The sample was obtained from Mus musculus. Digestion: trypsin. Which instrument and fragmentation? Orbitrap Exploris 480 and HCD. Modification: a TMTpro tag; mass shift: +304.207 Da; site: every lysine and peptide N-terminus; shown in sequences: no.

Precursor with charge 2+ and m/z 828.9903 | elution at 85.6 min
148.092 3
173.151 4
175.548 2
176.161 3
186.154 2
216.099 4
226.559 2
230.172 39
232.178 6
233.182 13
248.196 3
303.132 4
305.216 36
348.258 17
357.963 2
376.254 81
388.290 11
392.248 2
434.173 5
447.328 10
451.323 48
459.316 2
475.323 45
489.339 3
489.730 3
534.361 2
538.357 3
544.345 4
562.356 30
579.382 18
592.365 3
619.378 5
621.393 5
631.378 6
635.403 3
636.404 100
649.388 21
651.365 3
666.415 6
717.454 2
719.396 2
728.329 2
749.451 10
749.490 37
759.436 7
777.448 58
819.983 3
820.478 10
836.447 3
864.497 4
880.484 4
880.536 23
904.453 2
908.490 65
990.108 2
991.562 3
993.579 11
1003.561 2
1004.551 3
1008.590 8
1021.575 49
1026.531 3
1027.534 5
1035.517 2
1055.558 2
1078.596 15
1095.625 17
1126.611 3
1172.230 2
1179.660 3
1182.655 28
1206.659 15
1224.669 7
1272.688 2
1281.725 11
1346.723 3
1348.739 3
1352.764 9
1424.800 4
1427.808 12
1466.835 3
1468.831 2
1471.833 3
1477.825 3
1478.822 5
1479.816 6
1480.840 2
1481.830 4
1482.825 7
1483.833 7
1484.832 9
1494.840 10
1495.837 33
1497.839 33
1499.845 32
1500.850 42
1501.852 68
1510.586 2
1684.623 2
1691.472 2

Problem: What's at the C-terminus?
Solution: Residue: lysine (K).

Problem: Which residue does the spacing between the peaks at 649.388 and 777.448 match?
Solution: The gap equals 128.060 and corresponds to glutamine (Q), which has a residue mass of 128.059.

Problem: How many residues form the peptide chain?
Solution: A total of 10 residues.

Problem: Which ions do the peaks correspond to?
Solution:
451.323 y1 +K
579.382 y2 +Q
636.404 y3 +G
749.490 y4 +I
880.536 y5 +M
1008.590 y6 +Q
1095.625 y7 +S
1182.655 y8 +S
1281.725 y9 +V
376.254 b1 +A
475.323 b2 +V
562.356 b3 +S
649.388 b4 +S
777.448 b5 +Q
908.490 b6 +M
1021.575 b7 +I
1078.596 b8 +G
1206.659 b9 +Q
619.378 y3-NH3
991.562 y6-NH3
544.345 b3-H2O
631.378 b4-H2O
759.436 b5-H2O
1003.561 b7-H2O
1004.551 b7-NH3
348.258 a1
447.328 a2
534.361 a3
621.393 a4
749.451 a5
993.579 a7
819.983 precursor-H2O 2+
820.478 precursor-NH3 2+
216.099 internal SQ
303.132 internal SSQ
434.173 internal SSQM
305.216 whole tag

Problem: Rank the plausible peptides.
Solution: AVSSQMIGQK
Confidence: 0.99

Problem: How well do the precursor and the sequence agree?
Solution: The calculated value is m/z 828.9836, and the resulting error is +8.1 ppm.

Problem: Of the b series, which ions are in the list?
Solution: b1, b2, b3, b4, b5, b6, b7, b8 and b9.